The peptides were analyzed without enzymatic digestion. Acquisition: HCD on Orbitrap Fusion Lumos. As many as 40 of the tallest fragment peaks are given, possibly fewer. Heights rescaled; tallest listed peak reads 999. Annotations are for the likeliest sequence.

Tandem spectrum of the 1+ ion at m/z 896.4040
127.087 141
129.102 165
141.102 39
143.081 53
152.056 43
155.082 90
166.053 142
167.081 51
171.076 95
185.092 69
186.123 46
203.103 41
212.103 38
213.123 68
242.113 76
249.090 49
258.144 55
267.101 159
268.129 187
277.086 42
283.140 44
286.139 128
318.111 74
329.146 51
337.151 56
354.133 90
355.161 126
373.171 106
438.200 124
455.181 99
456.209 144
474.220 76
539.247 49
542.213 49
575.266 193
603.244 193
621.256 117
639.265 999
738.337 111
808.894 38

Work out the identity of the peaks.
166.053 -> y1+, 267.101 -> y2+, 354.133 -> y3+, 455.181 -> y4+, 542.213 -> y5+, 639.265 -> y6+, 738.337 -> y7+, 258.144 -> b3+, 203.103 -> y2-CH4SO+, 249.090 -> y2-H2O+, 575.266 -> y6-CH4SO+, 621.256 -> y6-H2O+, 167.081 -> PS-H2O internal, 185.092 -> PS internal, 268.129 -> PST-H2O internal, 286.139 -> PST internal, 373.171 -> PSTS internal, 474.220 -> PSTST internal

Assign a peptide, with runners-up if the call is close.
SAVPSTSTM[+15.9949], almost certain